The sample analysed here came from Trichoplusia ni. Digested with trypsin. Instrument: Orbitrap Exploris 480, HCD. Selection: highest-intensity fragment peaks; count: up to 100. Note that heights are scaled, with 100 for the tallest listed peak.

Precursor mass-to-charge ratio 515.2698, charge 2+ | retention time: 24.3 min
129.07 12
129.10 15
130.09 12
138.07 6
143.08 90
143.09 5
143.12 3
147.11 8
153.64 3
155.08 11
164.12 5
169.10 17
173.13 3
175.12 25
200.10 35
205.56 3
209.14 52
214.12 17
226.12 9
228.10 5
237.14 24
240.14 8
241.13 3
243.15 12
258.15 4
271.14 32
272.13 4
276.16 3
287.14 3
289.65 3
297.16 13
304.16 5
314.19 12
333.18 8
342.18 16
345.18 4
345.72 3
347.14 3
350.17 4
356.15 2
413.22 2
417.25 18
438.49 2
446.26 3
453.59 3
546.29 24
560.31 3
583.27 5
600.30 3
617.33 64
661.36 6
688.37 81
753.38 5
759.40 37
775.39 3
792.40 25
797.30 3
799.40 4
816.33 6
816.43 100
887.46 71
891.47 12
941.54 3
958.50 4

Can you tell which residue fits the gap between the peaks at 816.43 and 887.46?
A difference of 71.03 is observed; it matches alanine (A), residue mass 71.04.

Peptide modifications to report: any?
Modifications to report: none.

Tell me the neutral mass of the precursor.
In daltons, 1028.525, from (m/z − 1.00728) × 2.

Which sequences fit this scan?
1. AAAGAAAELER (99%)

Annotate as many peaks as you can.
129.07 = int. AG | 143.08 = b2 | 175.12 = y1 | 200.10 = int. AAG | 214.12 = b3 | 243.15 = a4 | 271.14 = b4 | 272.13 = int. AAE | 287.14 = y2-NH3 | 304.16 = y2 | 314.19 = a5 | 342.18 = b5 | 413.22 = b6 | 417.25 = y3 | 546.29 = y4 | 600.30 = y5-NH3 | 617.33 = y5 | 688.37 = y6 | 759.40 = y7 | 799.40 = y8-NH3 | 816.43 = y8 | 887.46 = y9 | 958.50 = y10